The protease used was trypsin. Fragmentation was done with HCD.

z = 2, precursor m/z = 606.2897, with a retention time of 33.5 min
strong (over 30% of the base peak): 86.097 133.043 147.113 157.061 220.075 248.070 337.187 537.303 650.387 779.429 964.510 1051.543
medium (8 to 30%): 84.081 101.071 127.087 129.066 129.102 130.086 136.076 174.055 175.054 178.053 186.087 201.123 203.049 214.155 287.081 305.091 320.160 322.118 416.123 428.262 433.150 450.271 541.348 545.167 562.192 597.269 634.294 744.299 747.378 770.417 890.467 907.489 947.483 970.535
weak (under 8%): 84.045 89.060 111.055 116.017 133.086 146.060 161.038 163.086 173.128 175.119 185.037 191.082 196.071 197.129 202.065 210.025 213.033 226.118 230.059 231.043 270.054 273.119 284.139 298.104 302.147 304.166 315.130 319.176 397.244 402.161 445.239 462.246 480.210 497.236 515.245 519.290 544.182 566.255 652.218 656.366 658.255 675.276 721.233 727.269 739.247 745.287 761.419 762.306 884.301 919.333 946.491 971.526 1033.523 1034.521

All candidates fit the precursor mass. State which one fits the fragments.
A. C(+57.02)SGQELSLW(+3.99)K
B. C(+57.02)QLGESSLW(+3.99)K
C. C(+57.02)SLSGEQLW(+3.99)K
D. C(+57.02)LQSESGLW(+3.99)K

A fits best. Looking at matched b and y ions, we get 15 for A, 8 for B, 7 for C and 5 for D.

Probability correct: 90%
Peak annotations: 964.510 = y8; 220.075 = a2; 133.043 = a1; 537.303 = y4; 248.070 = b2; 779.429 = y6; 147.113 = y1; 337.187 = y2; 650.387 = y5; 86.097 = immonium L/I; 1051.543 = y9; 129.102 = y1-H2O; 320.160 = y2-NH3; 84.081 = immonium K-NH3; 305.091 = b3; 450.271 = y3; 130.086 = y1-NH3; 433.150 = b4; 545.167 = b5-NH3; 287.081 = b3-H2O; 907.489 = y7; 890.467 = y7-NH3; 744.299 = b7-H2O; 947.483 = y8-NH3; 201.123 = int LS; 562.192 = b5; 416.123 = b4-NH3; 101.071 = immonium Q; 186.087 = int GQ; 315.130 = int GQE; 761.419 = y6-H2O; 675.276 = b6; 173.128 = int LS-CO; 230.059 = b2-H2O; 304.166 = int LW(+3.99); 84.045 = immonium E-H2O; 946.491 = y8-H2O; 1034.521 = y9-NH3; 445.239 = y7-H2O^2; 402.161 = int SGQE; 519.290 = y4-H2O; 745.287 = b7-NH3; 1033.523 = y9-H2O; 273.119 = int SGQ; 762.306 = b7; 544.182 = b5-H2O; 319.176 = y2-H2O; 658.255 = b6-NH3